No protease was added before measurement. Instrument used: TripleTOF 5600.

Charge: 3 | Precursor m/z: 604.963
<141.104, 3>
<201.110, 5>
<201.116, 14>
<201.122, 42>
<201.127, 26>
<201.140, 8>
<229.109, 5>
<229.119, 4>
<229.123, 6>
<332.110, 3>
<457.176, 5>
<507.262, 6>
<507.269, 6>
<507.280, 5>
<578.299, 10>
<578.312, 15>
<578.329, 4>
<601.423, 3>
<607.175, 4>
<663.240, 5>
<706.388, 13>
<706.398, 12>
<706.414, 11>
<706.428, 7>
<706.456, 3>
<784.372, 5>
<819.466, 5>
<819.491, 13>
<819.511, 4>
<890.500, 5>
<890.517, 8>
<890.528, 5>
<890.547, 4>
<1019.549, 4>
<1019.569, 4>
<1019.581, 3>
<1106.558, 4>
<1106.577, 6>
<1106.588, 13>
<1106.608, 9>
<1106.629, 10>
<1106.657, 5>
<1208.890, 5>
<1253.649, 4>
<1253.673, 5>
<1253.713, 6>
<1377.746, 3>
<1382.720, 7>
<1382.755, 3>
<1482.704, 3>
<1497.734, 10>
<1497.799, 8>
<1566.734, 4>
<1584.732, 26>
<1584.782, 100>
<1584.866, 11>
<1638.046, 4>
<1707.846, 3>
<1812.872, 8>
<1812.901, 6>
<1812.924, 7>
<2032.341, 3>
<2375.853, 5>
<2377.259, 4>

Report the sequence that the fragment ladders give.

Taking the precursor at m/z 604.963 with its charge of 3+, we get a neutral mass of 1811.867 Da.

y series, reading in from the C-terminus, initial value water plus a proton (19.018):
y 507.269: +488.251 = residues left unassigned
y 578.299: +71.030 = A
y 706.398: +128.099 = K
y 819.491: +113.093 = L/I
y 890.517: +71.026 = A
y 1019.569: +129.052 = E
y 1106.588: +87.019 = S
y 1253.673: +147.085 = F
y 1382.720: +129.047 = E
y 1497.734: +115.014 = D
y 1584.782: +87.048 = S
What remains between the final y ion and the whole peptide (MH+)? 228.09 = a gap, perhaps D + L/I, or E + V, or M + P, or N + N

Putting the steps together: [228.09]SDEFSEALKA[488.251]. This is not a full sequence. Mass does not tell L from I, so L stands for either.

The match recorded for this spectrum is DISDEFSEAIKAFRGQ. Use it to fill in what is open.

The gap of 228.09 is DI, calculated 228.111.
The gap of 488.251 is FRGQ, calculated 488.250.
Total: 1811.869 Da calculated, 1811.867 Da from the precursor.

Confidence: confident
Matched peaks: 201.122 -> a2 | 229.119 -> b2 | 332.110 -> int. SDE | 507.269 -> y4 | 578.299 -> y5 | 706.398 -> y6 | 784.372 -> y14-NH3²⁺ | 819.491 -> y7 | 890.517 -> y8 | 1019.569 -> y9 | 1106.588 -> y10 | 1253.673 -> y11 | 1382.720 -> y12 | 1497.734 -> y13 | 1566.734 -> y14-H2O | 1584.782 -> y14 | 1812.872 -> parent